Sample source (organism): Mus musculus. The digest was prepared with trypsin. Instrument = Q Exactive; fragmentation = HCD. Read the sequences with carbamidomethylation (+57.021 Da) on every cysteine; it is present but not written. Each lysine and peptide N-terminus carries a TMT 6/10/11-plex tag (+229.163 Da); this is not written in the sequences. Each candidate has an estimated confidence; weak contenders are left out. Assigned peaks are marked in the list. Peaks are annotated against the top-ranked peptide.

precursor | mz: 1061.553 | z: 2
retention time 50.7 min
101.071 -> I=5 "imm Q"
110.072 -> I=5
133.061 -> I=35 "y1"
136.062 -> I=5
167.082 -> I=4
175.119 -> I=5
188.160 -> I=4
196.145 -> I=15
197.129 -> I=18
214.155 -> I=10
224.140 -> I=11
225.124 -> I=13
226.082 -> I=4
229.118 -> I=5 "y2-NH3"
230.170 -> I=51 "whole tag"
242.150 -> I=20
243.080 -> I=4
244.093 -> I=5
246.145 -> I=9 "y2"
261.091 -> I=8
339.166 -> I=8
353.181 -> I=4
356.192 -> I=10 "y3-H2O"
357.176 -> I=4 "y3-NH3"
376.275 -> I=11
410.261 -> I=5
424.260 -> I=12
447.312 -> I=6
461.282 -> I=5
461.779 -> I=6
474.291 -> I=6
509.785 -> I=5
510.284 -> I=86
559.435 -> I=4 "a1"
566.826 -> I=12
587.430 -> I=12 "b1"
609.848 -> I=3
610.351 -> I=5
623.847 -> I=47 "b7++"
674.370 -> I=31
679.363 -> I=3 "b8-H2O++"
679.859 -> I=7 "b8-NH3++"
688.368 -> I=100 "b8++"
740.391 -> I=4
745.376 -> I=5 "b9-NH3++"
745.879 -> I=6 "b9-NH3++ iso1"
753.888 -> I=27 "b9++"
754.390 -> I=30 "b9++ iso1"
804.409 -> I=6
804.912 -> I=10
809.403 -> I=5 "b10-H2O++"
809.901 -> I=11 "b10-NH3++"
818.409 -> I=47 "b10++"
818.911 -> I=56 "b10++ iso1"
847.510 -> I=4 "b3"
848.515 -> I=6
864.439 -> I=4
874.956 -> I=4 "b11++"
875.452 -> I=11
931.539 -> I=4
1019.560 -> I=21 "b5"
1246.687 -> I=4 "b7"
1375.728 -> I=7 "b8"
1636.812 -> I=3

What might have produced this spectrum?
#1 KMEGDLNEMEIQLN [high]